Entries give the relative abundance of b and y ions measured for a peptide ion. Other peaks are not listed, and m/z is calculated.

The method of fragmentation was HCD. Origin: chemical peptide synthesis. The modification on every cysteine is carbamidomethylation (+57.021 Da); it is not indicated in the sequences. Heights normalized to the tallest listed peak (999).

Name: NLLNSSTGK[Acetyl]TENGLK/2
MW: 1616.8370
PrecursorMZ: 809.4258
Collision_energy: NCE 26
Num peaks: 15
147.113 90 y1
228.134 789 b2
317.218 70 y3
341.218 549 b3
431.261 50 y4
455.261 80 b4
542.293 70 b5
661.352 310 y6
695.862 80 y13²⁺
888.479 380 y8
989.526 260 y9
1076.558 330 y10
1163.590 609 y11
1277.633 999 y12
1390.717 370 y13

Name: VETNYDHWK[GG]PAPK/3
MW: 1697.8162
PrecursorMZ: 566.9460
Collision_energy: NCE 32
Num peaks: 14
147.113 190 y1
229.118 420 b2
244.166 869 y2
330.166 60 b3
412.255 480 y4
489.269 170 y7²⁺
628.315 200 y9²⁺
654.393 200 y5
685.336 280 y10²⁺
735.860 999 y11²⁺
800.381 440 y12²⁺
840.473 190 y6
977.532 130 y7
1092.558 140 y8

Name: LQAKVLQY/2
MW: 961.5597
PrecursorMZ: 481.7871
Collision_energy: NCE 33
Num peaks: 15
182.081 809 y1
242.150 999 b2
310.140 190 y2
313.187 210 b3
325.697 20 y5²⁺
327.221 40 b6²⁺
391.250 30 b7²⁺
423.224 110 y3
441.282 120 b4
540.350 749 b5
650.387 220 y5
653.434 280 b6
721.424 909 y6
781.493 120 b7
849.483 150 y7

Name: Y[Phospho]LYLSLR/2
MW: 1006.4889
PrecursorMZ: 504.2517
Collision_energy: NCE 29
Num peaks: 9
175.119 70 y1
288.203 70 y2
326.195 20 y5²⁺
357.121 280 b2
375.235 430 y3
488.319 500 y4
520.184 90 b3
651.382 999 y5
764.466 60 y6

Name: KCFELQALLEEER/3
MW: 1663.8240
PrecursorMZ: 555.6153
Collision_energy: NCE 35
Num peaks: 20
175.119 230 y1
283.126 20 b4²⁺
289.133 40 b2
304.162 320 y2
338.169 50 y5²⁺
339.668 60 b5²⁺
403.697 120 b6²⁺
433.204 300 y3
436.201 50 b3
439.215 80 b7²⁺
562.247 769 y4
565.244 350 b4
675.331 999 y5
678.328 320 b5
788.415 310 y6
806.387 160 b6
859.452 320 y7
877.424 260 b7
987.511 20 y8
990.508 70 b8

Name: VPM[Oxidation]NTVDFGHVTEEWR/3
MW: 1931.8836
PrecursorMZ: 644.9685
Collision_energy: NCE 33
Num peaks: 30
175.119 123 y1
197.128 123 b2
344.164 61 b3
361.198 523 y2
458.207 15 b4
478.733 354 y7²⁺
490.241 123 y3
507.244 108 y8²⁺
557.753 261 b10²⁺
559.254 77 b5
580.778 430 y9²⁺
607.287 31 b11²⁺
619.283 154 y4
638.291 169 y10²⁺
687.826 154 y11²⁺
720.331 999 y5
722.332 46 b13²⁺
738.349 169 y12²⁺
773.350 92 b7
786.854 108 b14²⁺
795.371 384 y13²⁺
819.400 645 y6
868.888 200 y14²⁺
917.415 61 y15²⁺
956.458 92 y7
977.440 46 b9
1013.480 154 y8
1160.548 108 y9
1275.575 138 y10
1374.644 46 y11

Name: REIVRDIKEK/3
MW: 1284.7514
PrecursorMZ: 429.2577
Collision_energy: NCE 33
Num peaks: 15
147.113 310 y1
276.155 90 y2
286.151 50 b2
327.706 80 b5²⁺
385.219 719 b6²⁺
399.235 100 b3
404.250 40 y3
441.761 160 b7²⁺
498.303 140 b4
500.811 20 y8²⁺
505.809 999 b8²⁺
517.334 40 y4
565.332 20 y9²⁺
570.330 609 b9²⁺
632.361 20 y5

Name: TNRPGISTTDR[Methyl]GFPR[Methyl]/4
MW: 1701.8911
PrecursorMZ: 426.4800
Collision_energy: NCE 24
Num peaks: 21
216.098 10 b2
263.640 20 b5²⁺
320.182 40 b6²⁺
326.510 10 y8³⁺
330.701 60 y5²⁺
355.521 20 y9³⁺
363.698 30 b7²⁺
372.199 30 b3
388.214 20 y6²⁺
438.738 220 y7²⁺
444.574 40 y12³⁺
489.262 330 y8²⁺
490.277 20 y4
496.607 300 y13³⁺
526.273 230 b5
532.778 999 y9²⁺
534.622 879 y14³⁺
589.320 50 y10²⁺
617.831 70 y11²⁺
639.357 70 b6
666.357 50 y12²⁺

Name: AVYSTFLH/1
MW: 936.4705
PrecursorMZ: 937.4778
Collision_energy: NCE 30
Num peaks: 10
156.077 999 y1
171.113 90 b2
269.161 669 y2
334.176 240 b3
416.229 380 y3
421.208 70 b4
517.277 180 y4
604.309 150 y5
669.324 140 b6
767.372 200 y6

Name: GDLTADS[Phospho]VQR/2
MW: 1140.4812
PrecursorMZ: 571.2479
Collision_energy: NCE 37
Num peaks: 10
173.056 200 b2
175.119 999 y1
286.140 300 b3
303.178 320 y2
387.187 250 b4
402.246 210 y3
569.244 250 y4
684.271 130 y5
755.308 330 y6
856.356 270 y7